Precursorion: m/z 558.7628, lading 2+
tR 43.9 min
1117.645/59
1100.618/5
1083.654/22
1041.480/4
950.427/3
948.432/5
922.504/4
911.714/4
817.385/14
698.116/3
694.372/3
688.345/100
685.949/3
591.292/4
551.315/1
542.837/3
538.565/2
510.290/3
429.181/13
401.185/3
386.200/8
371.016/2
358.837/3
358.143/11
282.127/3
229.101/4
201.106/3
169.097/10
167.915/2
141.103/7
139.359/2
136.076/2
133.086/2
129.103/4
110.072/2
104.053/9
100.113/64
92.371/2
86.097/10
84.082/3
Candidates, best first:
- APMEPPTSRM - strong
Mods: none; Calculated mass: 1115.5104 Da; Explained intensity: 45%; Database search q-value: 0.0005; Protein match: Atrophin-1 (ATN1, P54259); Location: 196-205; Precursor neutral mass: 1115.511 Da
Identified fragments:
ion	m/z
y(6)	688.345
y(7)	817.385
b(4)	429.181
int PME	358.143
b(2)	169.097
immonium M	104.053
a(2)	141.103
y(8)	948.432
int PM	229.101
y(5)	591.292
a(4)	401.185
b(3)-H2O	282.127
int PM-CO	201.106

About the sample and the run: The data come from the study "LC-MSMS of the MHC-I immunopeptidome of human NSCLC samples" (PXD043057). Sampled organism(s): Homo sapiens. The sample: material: lung tumor tissue; clinical group: non-small cell lung carcinoma; extract: MHC class I immunoprecipitation (W6/32), eluted peptides. Protease digestion: not performed. The experiment used orbitrap as its mass spectrometer.